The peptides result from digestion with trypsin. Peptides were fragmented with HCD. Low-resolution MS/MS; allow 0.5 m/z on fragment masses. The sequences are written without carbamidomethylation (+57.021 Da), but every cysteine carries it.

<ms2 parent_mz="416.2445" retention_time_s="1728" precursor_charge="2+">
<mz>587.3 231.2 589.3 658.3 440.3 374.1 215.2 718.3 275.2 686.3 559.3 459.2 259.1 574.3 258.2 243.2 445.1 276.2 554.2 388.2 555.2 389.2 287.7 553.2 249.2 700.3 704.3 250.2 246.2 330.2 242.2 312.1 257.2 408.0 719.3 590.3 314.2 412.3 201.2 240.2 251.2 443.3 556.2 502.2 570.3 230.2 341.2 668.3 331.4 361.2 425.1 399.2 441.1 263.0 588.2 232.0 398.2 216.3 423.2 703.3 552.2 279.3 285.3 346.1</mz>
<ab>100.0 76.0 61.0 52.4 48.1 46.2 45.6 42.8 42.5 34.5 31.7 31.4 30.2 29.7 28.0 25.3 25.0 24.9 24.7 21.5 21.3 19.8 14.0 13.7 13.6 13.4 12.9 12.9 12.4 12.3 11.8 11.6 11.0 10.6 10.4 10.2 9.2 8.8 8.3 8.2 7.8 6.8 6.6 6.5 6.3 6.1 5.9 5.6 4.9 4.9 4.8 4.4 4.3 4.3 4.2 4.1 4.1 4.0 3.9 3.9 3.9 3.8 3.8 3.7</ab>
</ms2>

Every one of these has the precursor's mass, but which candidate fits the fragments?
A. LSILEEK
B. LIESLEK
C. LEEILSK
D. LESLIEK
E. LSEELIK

Result: D, LESLIEK. The b and y ions that match come to 5 for A, 5 for B, 4 for C, 10 for D and 6 for E.

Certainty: probable
Marked peaks: 215.2 [a2], 243.2 [b2], 258.2 [y2-H2O], 312.1 [b3-H2O], 330.2 [b3], 425.1 [b4-H2O], 443.3 [b4], 502.2 [y4], 589.3 [y5], 590.3 [y5 isotope], 718.3 [y6], 719.3 [y6 isotope]